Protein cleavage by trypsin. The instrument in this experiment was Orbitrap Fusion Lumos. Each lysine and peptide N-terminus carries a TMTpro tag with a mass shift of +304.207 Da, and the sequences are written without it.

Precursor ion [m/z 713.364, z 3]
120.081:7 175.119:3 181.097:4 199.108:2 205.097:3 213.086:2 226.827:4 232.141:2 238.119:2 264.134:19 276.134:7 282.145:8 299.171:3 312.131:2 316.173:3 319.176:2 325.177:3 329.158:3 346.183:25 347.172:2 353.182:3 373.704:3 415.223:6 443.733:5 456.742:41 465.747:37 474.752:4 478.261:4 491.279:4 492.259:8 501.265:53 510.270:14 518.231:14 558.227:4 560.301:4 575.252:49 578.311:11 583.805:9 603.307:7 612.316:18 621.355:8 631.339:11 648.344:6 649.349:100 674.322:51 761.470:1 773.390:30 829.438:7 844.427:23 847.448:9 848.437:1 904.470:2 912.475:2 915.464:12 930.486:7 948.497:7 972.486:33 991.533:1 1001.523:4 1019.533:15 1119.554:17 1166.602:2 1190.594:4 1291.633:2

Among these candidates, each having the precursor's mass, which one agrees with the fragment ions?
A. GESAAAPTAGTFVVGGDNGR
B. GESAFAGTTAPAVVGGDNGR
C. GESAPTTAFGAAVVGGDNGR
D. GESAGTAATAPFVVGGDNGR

Final answer: C, GESAPTTAFGAAVVGGDNGR. b and y ions with a match: 10 for A, 11 for B, 20 for C and 10 for D.

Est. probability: 0.99
Interpreted peaks: 175.119 [y1 +R], 232.141 [y2 +G], 346.183 [y3 +N], 518.231 [y5 +GD], 575.252 [y6 +G], 674.322 [y7 +V], 773.390 [y8 +V], 844.427 [y9 +A], 915.464 [y10 +A], 972.486 [y11 +G], 1119.554 [y12 +F], 1190.594 [y13 +A], 1291.633 [y14 +T], 491.279 [b2 +GE], 578.311 [b3 +S], 649.349 [b4 +A], 847.448 [b6 +PT], 948.497 [b7 +T], 1019.533 [b8 +A], 1166.602 [b9 +F], 329.158 [y3-NH3], 558.227 [y6-NH3], 560.301 [b3-H2O], 631.339 [b4-H2O], 829.438 [b6-H2O], 930.486 [b7-H2O], 1001.523 [b8-H2O], 621.355 [a4], 991.533 [a8], 181.097 [internal PT-H2O], 199.108 [internal PT], 205.097 [internal FG], 276.134 [internal AFG], 299.171 [internal GAAV], 347.172 [internal AFGA], 120.081 [imm F]